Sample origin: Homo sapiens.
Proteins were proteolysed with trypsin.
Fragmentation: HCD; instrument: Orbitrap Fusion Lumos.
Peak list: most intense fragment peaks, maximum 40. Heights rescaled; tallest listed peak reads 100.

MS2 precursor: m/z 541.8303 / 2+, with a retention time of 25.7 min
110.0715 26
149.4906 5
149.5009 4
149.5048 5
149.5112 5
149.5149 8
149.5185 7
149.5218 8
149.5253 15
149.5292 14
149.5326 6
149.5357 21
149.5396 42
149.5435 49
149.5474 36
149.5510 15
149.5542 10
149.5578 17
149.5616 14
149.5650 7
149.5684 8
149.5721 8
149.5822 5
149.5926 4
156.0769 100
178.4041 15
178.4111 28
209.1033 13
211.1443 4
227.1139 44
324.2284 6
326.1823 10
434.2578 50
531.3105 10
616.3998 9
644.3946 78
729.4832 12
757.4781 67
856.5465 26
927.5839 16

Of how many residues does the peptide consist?
Residues: 7.

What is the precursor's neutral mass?
From (m/z − 1.00728) × 2 we get 1081.646 Da.

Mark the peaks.
156.08 (y1+), 227.11 (y2+), 326.18 (y3+), 434.26 (b1+), 531.31 (b2+), 644.39 (b3+), 757.48 (b4+), 856.55 (b5+), 927.58 (b6+), 209.10 (y2-H2O+), 616.40 (a3+), 729.48 (a4+), 211.14 (internal PL), 324.23 (internal PLI), 110.07 (H immonium)

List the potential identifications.
(tmtpro)-EPLIVAH - 0.99

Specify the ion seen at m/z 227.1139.
Peak m/z 227.1139 -> y2+: the last 2 residues (AH), charge 1+.

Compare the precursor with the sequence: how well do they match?
The calculated m/z equals 541.8301; accordingly, the error equals +0.4 ppm.

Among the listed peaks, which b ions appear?
b1, b2, b3, b4, b5 and b6.